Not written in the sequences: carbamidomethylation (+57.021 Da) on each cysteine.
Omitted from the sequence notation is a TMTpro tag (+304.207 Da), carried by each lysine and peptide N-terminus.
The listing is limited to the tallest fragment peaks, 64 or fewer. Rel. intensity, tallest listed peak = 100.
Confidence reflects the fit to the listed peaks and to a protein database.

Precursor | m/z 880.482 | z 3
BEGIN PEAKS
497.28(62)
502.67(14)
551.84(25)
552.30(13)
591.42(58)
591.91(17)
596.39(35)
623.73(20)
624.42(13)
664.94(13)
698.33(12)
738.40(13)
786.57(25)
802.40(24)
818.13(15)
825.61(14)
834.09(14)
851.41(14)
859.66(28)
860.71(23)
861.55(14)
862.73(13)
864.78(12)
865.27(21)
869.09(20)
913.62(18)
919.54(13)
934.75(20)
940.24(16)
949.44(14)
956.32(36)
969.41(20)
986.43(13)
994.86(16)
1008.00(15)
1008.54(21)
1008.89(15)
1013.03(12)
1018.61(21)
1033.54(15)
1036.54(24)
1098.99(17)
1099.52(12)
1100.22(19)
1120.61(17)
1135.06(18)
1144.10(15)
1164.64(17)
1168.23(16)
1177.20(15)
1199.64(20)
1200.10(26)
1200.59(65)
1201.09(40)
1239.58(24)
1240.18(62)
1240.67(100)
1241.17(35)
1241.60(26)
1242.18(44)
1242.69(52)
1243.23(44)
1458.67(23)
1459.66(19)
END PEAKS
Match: SELKDFFQSYGNVVELR (99%)
Modified residues: only the fixed ones | Share of listed intensity explained: 18% | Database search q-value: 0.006 | Source protein: Ras GTPase-activating protein-binding protein 1 (G3BP1, Q13283) | Taxon: Homo sapiens | Order taken from the database: S1-D5, V13-R17
Fragment ions:
m/z 591.42: b5++
m/z 956.32: b11++
m/z 786.57: y7
m/z 1036.54: y9
m/z 802.40: b8++
m/z 1458.67: y12
m/z 1459.66: y12 M+1
m/z 1164.64: y10
m/z 949.44: y8
m/z 664.94: b6++
m/z 738.40: b7++
m/z 1013.03: b12++

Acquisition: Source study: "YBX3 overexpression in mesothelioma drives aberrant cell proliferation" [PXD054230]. Sample from Homo sapiens. Sample conditions: material: cultured cells; mixed conditions: mesothelioma patient-derived cell lines 7T, 8T, 13T and healthy primary control cells. Protein cleavage by trypsin. For these measurements the instrument was Orbitrap Fusion Lumos and fragmentation was done by CID. MS2 resolution: low (0.5 m/z tolerance).